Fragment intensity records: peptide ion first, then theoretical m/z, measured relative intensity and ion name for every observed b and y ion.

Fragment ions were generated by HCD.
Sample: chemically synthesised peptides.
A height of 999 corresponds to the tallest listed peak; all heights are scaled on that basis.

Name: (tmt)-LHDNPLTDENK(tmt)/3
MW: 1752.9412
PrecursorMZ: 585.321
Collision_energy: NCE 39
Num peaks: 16
240.6602 120 b2(2+)
298.1737 200 b3(2+)
343.2543 110 b1
355.1952 999 b4(2+)
376.2757 180 y1
403.7216 400 b5(2+)
480.3132 110 b2
490.3187 250 y2
595.3401 210 b3
619.3613 270 y3
709.3831 400 b4
734.3882 250 y4
835.4359 500 y5
919.5199 20 b6
948.5200 40 y6
1045.5728 20 y7

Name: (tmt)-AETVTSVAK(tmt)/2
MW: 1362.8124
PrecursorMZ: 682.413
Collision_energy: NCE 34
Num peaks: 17
301.2073 739 b1
376.2757 909 y1
430.2499 949 b2
447.3128 999 y2
531.2976 719 b3
532.3135 120 y8(2+)
546.3813 350 y3
630.3660 759 b4
633.4133 569 y4
731.4137 400 b5
734.4610 919 y5
818.4457 320 b6
833.5294 290 y6
917.5141 270 b7
934.5771 390 y7
988.5513 290 b8
1063.6196 290 y8

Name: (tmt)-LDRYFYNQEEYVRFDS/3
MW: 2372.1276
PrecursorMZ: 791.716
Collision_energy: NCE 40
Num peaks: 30
106.0499 70 y1
221.0768 120 y2
307.6948 450 b3(2+)
343.2543 240 b1
368.1452 40 y3
389.2265 110 b4(2+)
458.2812 579 b2
462.7607 250 b5(2+)
524.2463 240 y4
544.2924 160 b6(2+)
601.3138 380 b7(2+)
614.3823 50 b3
623.3148 180 y5
665.3431 430 b8(2+)
729.8644 719 b9(2+)
777.4457 30 b4
786.3781 420 y6
794.3857 999 b10(2+)
875.9174 220 b11(2+)
915.4207 320 y7
924.5141 50 b5
925.4515 90 b12(2+)
958.4341 110 y14(2+)
1044.4633 200 y8
1087.5774 50 b6
1172.5219 80 y9
1201.6204 60 b7
1286.5648 140 y10
1449.6281 50 y11
1587.7640 30 b10

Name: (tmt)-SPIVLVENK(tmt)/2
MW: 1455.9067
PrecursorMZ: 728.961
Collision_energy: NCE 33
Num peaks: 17
317.2022 999 b1
376.2757 180 y1
414.2550 20 b2
490.3187 390 y2
527.3391 340 b3
570.8631 90 y8(2+)
619.3613 480 y3
626.4075 480 b4
718.4297 430 y4
739.4915 370 b5
831.5137 519 y5
838.5599 290 b6
930.5822 330 y6
967.6025 190 b7
1043.6663 60 y7
1081.6455 70 b8
1140.7190 999 y8

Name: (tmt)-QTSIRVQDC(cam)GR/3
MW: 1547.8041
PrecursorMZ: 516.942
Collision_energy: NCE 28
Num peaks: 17
175.1190 50 y1
358.2288 30 b1
367.6661 20 y6(2+)
392.1711 430 y3
408.2505 90 b5(2+)
457.7847 20 b6(2+)
459.2765 20 b2
507.1980 40 y4
521.8140 50 b7(2+)
545.7747 20 y9(2+)
546.3085 60 b3
579.3275 999 b8(2+)
596.2986 40 y10(2+)
635.2566 40 y5
659.3428 50 b9(2+)
687.8535 90 b10(2+)
734.3250 50 y6

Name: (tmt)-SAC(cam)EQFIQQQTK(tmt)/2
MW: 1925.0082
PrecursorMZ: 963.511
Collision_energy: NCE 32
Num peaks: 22
317.2022 390 b1
376.2757 649 y1
388.2393 340 b2
477.3234 629 y2
548.2700 310 b3
605.3820 529 y3
677.3126 539 b4
733.4406 569 y4
805.3712 799 b5
861.4991 889 y5
952.4396 999 b6
974.5832 450 y6
1065.5237 829 b7
1121.6516 420 y7
1193.5823 470 b8
1249.7102 240 y8
1321.6407 280 b9
1378.7528 130 y9
1449.6993 180 b10
1538.7834 170 y10
1550.7471 130 b11
1609.8206 130 y11